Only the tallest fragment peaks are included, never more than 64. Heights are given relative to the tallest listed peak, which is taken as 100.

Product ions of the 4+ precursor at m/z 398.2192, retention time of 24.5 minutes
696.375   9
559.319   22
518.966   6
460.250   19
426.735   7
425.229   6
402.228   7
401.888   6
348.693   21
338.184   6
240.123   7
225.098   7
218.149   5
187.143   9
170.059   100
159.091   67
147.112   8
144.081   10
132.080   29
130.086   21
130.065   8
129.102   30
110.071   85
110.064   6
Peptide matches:
1) WLSHTLGVHVNQAK (prob. 0.99)
PTMs: none
Chemical formula: C72H112N22O19
Error: +0.2 ppm
Bond coverage: 7 of 13
Measured neutral mass: 1588.848 Da
Identified fragments: 147.112 y1 | 218.149 y2 | 460.250 y4 | 559.319 y5 | 696.375 y6 | 348.693 y6++ | 426.735 y8++ | 401.888 y11+++ | 129.102 y1-H2O | 130.086 y1-NH3 | 225.098 internal-SH | 338.184 internal-LSH | 110.071 immonium H | 159.091 immonium W

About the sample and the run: Material from Xenopus laevis was analysed. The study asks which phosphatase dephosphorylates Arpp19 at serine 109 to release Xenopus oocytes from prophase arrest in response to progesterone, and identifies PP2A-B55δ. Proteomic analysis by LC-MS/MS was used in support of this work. Enzyme used for proteolysis: trypsin. Instrument used: Q Exactive Plus.